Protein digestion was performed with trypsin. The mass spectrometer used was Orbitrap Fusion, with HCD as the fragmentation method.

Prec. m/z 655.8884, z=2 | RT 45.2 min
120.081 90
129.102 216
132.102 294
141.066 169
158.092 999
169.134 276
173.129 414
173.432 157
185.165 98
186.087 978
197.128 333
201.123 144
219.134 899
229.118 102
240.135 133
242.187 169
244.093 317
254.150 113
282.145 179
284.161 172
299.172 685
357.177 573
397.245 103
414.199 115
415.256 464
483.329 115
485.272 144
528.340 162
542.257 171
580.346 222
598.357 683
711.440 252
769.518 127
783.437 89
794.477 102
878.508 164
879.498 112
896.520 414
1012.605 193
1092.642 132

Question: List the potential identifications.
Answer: NAIDQLKLPVSI - 99%

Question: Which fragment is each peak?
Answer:
132.102,y1+
158.092,a2+
169.134,internal-PV-CO
186.087,b2+
197.128,internal-PV
201.123,y2-H2O+
219.134,y2+
229.118,internal-ID
242.187,internal-LK
244.093,internal-DQ
282.145,b3-NH3+
284.161,internal-PVS
299.172,b3+
357.177,internal-IDQ
397.245,y4-H2O+
414.199,b4+
415.256,y4+
483.329,internal-QLKL
485.272,internal-DQLK
528.340,y5+
542.257,b5+
769.518,y7+
783.437,b7+
878.508,b8-H2O+
879.498,b8-NH3+
896.520,b8+
1012.605,y9+
1092.642,b10+

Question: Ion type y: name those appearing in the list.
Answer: y1, y2, y4, y5, y7 and y9.

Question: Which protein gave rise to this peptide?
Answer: Bifunctional aspartate aminotransferase and glutamate/aspartate-prephenate aminotransferase (BVRB_5g126250, A0A0J8E360, Beta vulgaris), residues 463 to 474.

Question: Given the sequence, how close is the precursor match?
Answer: Referenced to the computed m/z of 655.8876, the error is +1.3 ppm.

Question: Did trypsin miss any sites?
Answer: Count: 1. Location: after K7.